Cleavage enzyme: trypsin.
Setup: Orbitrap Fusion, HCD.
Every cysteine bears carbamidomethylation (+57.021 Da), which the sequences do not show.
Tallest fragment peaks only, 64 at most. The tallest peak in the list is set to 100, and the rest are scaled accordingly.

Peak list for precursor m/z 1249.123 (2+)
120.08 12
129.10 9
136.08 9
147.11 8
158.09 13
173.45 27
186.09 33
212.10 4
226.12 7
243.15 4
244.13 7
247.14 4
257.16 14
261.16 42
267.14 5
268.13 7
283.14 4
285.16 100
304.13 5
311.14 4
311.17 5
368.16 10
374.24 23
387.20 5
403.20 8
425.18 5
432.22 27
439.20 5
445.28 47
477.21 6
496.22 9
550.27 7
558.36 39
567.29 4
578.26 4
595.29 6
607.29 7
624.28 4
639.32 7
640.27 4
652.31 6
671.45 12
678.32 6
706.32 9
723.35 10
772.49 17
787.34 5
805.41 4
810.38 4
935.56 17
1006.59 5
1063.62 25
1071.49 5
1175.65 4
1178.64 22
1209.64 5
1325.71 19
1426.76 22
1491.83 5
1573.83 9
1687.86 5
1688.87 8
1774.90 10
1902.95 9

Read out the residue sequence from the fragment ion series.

The precursor ion at m/z 1249.123 carries charge 2+, so its neutral mass is 2496.231 Da.

y series, read from the C-terminus, beginning at water plus a proton (19.018):
y1 147.11: +128.09 = K
y2 261.16: +114.05 = N
y3 374.24: +113.08 = L/I
y4 445.28: +71.04 = A
y5 558.36: +113.08 = L/I
y6 671.45: +113.09 = L/I
y7 772.49: +101.04 = T
y8 935.56: +163.07 = Y
y9 1006.59: +71.03 = A
y10 1063.62: +57.03 = G
y11 1178.64: +115.02 = D
y12 1325.71: +147.07 = F
y13 1426.76: +101.05 = T
y14 1573.83: +147.07 = F
y15 1687.86: +114.03 = N
y16 1774.90: +87.04 = S
y(n) 1902.95: +128.05 = a gap (could be Q, or A + G, in either order)
Last y -> MH+ (whole peptide): 594.29 = a gap that this step does not resolve

Reading the b ions from the N-terminus, with a proton (1.007) as the start:
b2 186.09: +185.08 = a gap (could be A + N, or G + Q, in either order)
b3 285.16: +99.07 = V
b4 432.22: +147.06 = F
b5 595.29: +163.07 = Y
b6 652.31: +57.02 = G
b7 723.35: +71.04 = A
b8 810.38: +87.03 = S
b10 1071.49: +261.11 = a gap (could be F + N, in either order)

These singly charged ions give only part of the sequence: <185.08>VFYGASNFTFDGAYTLLALNK. L stands for leucine or isoleucine, which have the same mass.

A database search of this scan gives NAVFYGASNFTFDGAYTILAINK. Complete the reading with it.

Gap 185.08 -> NA (185.080)
Calculated mass 2496.233 Da; observed 2496.231 Da.

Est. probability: 99%
Annotation: 285.16 is b3 | 445.28 is y4 | 261.16 is y2 | 558.36 is y5 | 186.09 is b2 | 432.22 is b4 | 1063.62 is y10 | 374.24 is y3 | 1426.76 is y13 | 1178.64 is y11 | 1325.71 is y12 | 772.49 is y7 | 935.56 is y8 | 257.16 is a3 | 158.09 is a2 | 671.45 is y6 | 120.08 is imm. F | 723.35 is b7 | 1774.90 is y16 | 368.16 is int(FYG) | 1573.83 is y14 | 129.10 is y1-H2O | 1902.95 is y18 | 706.32 is b7-NH3 | 136.08 is imm. Y | 1688.87 is y15 M+1 | 147.11 is y1 | 268.13 is b3-NH3 | 244.13 is y2-NH3 | 595.29 is b5 | 652.31 is b6 | 267.14 is b3-H2O | 1071.49 is b10 | 1687.86 is y15 | 1006.59 is y9 | 439.20 is int(FYGA) | 567.29 is a5 | 311.14 is int(FY) | 243.15 is y2-H2O | 247.14 is int(VF) | 810.38 is b8 | 283.14 is int(FY-CO) | 578.26 is b5-NH3